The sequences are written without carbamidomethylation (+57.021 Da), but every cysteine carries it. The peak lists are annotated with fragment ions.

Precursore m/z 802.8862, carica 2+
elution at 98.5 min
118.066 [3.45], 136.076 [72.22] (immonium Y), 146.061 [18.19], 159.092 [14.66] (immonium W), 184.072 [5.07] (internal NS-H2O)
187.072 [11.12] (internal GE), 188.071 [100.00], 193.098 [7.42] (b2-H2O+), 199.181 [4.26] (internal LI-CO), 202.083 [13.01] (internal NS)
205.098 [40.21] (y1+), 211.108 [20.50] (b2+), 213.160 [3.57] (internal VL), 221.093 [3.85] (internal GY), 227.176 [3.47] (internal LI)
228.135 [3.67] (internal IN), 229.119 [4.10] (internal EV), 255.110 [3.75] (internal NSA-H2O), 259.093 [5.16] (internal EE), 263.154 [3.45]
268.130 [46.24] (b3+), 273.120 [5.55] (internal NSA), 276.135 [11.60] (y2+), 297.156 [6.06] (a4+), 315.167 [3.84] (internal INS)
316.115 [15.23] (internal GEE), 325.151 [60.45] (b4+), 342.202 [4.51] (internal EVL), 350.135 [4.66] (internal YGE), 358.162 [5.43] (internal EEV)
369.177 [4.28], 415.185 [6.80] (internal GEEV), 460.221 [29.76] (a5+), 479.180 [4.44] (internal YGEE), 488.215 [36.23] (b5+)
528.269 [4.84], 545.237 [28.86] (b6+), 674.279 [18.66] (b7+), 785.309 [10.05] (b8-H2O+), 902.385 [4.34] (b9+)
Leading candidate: LN(-nh3)GGYGEEVLINSAW (prob. 70%)

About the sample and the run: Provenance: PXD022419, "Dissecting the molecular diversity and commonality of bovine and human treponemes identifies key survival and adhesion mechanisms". Sample details: material: cell pellet. Protein cleavage by trypsin. Measurements were performed with Q Exactive as the instrument.